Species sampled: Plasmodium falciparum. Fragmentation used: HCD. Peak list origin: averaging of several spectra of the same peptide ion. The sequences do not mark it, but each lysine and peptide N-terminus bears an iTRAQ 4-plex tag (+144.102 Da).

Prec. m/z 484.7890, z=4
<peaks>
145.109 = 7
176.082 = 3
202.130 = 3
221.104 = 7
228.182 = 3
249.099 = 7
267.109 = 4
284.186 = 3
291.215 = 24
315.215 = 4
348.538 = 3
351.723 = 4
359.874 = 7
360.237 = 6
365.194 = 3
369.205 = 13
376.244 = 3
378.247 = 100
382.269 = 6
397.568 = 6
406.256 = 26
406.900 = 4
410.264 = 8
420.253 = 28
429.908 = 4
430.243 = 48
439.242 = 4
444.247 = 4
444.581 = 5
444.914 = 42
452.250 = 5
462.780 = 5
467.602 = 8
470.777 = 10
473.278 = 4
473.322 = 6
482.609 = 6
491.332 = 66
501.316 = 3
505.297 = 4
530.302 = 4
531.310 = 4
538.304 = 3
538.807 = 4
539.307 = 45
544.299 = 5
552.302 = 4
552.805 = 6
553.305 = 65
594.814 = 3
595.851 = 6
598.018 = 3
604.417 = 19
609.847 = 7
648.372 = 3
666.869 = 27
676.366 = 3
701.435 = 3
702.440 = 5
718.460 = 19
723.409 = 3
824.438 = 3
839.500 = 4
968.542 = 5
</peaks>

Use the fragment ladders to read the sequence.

The precursor ion (m/z 484.7890, charge 4+) has a neutral mass of 1935.127 Da.

y ladder as read from the C-terminus, with water plus a proton (19.018) as the base:
y1 291.215: +272.197 = K(+144.10)
y2 378.247: +87.032 = S
y3 491.332: +113.085 = L/I
y4 604.417: +113.085 = L/I
y5 718.460: +114.043 = N
From: last y ion; to: whole peptide (MH+); difference: 1217.67 = unidentified residues

b ladder, starting at 1.007 for a proton, read from the N-terminus:
b1 202.130: +201.123 = G with the terminal +144.10
b2 315.215: +113.085 = L/I
b3 430.243: +115.028 = D
b4 702.440: +272.197 = K(+144.10)
b5 839.500: +137.060 = H
b6 968.542: +129.042 = E

Across the two ladders, b 968.542 to the complement of y 718.460: 250.14 = possibly H + L/I (order not shown)

Reading, N- to C-terminus: GLDKHE(250.14 Da)NLLSK (unresolved stretches are given as masses). L is written for L/I.

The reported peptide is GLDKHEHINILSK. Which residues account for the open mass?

250.14: HI, 250.143 by calculation
Its calculated mass is 1935.127 Da, and the precursor gives 1935.127.

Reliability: 99%
Peak annotations: 378.25 -> y2; 491.33 -> y3; 553.31 -> b7++; 430.24 -> b3; 539.31 -> int. KHE; 444.91 -> b9+++; 420.25 -> b5++; 666.87 -> b9++; 291.22 -> y1; 718.46 -> y5; 604.42 -> y4; 369.21 -> b7+++; 410.26 -> int. KH; 249.10 -> int. HE-H2O; 609.85 -> b8++; 145.11 -> intact tag; 360.24 -> y2-H2O; 382.27 -> int. KH-CO; 473.32 -> y3-H2O; 482.61 -> b10+++; 544.30 -> b7-H2O++; 702.44 -> b4; 968.54 -> b6; 351.72 -> b4++; 839.50 -> b5; 406.90 -> b8+++; 315.22 -> b2; 267.11 -> int. HE; 676.37 -> int. KHEH; 501.32 -> int. LDK; 365.19 -> int. HIN; 723.41 -> b10++; 701.44 -> y5-NH3; 202.13 -> b1